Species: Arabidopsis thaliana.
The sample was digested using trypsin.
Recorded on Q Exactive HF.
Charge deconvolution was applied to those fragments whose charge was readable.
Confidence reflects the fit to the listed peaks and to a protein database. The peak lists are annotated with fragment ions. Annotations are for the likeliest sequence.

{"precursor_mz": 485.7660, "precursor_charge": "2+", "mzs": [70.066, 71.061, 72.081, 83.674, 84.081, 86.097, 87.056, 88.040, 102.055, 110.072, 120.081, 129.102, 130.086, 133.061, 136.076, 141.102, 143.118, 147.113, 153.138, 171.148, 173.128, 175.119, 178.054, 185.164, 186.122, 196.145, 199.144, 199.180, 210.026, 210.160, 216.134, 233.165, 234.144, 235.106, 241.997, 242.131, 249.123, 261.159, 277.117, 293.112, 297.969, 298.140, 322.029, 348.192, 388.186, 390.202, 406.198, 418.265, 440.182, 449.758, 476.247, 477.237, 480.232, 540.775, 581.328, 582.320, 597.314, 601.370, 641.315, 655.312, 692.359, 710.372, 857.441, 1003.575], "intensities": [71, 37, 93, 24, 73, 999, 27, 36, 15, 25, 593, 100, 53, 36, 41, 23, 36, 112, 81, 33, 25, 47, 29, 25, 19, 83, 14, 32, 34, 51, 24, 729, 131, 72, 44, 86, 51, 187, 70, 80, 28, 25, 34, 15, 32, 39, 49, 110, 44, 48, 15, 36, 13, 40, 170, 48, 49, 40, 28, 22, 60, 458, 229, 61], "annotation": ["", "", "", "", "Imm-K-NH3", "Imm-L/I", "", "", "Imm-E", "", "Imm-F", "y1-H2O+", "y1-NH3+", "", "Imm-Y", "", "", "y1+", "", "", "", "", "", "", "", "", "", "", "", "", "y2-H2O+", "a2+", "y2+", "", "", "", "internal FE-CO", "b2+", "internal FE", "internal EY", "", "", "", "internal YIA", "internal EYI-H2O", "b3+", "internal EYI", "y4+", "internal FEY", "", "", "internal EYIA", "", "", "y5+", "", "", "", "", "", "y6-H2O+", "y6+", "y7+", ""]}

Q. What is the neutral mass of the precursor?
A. 969.517 Da, where the mass equals 2 times (m/z − 1.00728).

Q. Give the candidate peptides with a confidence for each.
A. LFEYIASK
Conf.: very high

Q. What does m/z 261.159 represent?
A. The ion b2+ gives the peak at m/z 261.159; it corresponds to the first 2 residues (LF), charge 1+.

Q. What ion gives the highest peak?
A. The signal at m/z 86.097 corresponds to Imm-L/I, namely the immonium ion of leucine or isoleucine.

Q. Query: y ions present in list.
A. y1, y2, y4, y5, y6 and y7.